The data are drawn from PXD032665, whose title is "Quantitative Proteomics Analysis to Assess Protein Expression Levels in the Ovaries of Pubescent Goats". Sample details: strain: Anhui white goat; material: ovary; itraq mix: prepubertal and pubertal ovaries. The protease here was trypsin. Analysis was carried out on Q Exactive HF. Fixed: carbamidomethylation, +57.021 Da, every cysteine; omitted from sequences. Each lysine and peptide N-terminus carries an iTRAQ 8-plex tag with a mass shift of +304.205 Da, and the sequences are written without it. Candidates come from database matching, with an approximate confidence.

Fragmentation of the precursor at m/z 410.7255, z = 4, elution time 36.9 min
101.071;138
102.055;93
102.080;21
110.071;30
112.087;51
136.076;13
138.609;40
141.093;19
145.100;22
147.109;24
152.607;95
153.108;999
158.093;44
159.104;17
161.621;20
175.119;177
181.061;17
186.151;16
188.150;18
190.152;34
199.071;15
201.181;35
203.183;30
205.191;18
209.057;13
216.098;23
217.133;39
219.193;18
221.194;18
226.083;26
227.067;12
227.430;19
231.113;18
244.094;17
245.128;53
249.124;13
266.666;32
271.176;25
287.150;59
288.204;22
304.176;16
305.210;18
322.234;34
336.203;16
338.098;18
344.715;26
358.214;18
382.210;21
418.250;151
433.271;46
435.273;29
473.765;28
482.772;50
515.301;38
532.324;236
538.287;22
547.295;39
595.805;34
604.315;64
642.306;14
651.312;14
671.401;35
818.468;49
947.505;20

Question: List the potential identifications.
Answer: QNEEFRPFIR [99%]

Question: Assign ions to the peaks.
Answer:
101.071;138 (imm. Q)
102.055;93 (imm. E)
102.080;21 (n/a)
110.071;30 (n/a)
112.087;51 (imm. R-NH3)
136.076;13 (n/a)
138.609;40 (n/a)
141.093;19 (n/a)
145.100;22 (n/a)
147.109;24 (n/a)
152.607;95 (n/a)
153.108;999 (n/a)
158.093;44 (y1-NH3)
159.104;17 (n/a)
161.621;20 (n/a)
175.119;177 (y1)
181.061;17 (n/a)
186.151;16 (n/a)
188.150;18 (n/a)
190.152;34 (n/a)
199.071;15 (n/a)
201.181;35 (n/a)
203.183;30 (n/a)
205.191;18 (n/a)
209.057;13 (n/a)
216.098;23 (n/a)
217.133;39 (n/a)
219.193;18 (n/a)
221.194;18 (n/a)
226.083;26 (n/a)
227.067;12 (n/a)
227.430;19 (n/a)
231.113;18 (n/a)
244.094;17 (n/a)
245.128;53 (n/a)
249.124;13 (n/a)
266.666;32 (y4^2)
271.176;25 (y2-NH3)
287.150;59 (n/a)
288.204;22 (y2)
304.176;16 (n/a)
305.210;18 (n/a)
322.234;34 (n/a)
336.203;16 (y5-NH3^2)
338.098;18 (n/a)
344.715;26 (y5^2)
358.214;18 (int PFI)
382.210;21 (n/a)
418.250;151 (y6^2)
433.271;46 (b1)
435.273;29 (y3)
473.765;28 (y7-H2O^2)
482.772;50 (y7^2)
515.301;38 (y4-NH3)
532.324;236 (y4)
538.287;22 (y8-H2O^2)
547.295;39 (y8^2)
595.805;34 (y9-NH3^2)
604.315;64 (y9^2)
642.306;14 (n/a)
651.312;14 (n/a)
671.401;35 (y5-NH3)
818.468;49 (y6-NH3)
947.505;20 (y7-NH3)

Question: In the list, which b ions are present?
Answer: b1.

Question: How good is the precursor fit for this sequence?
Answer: The mass error is -3.4 ppm, as the calculated m/z is 410.7269.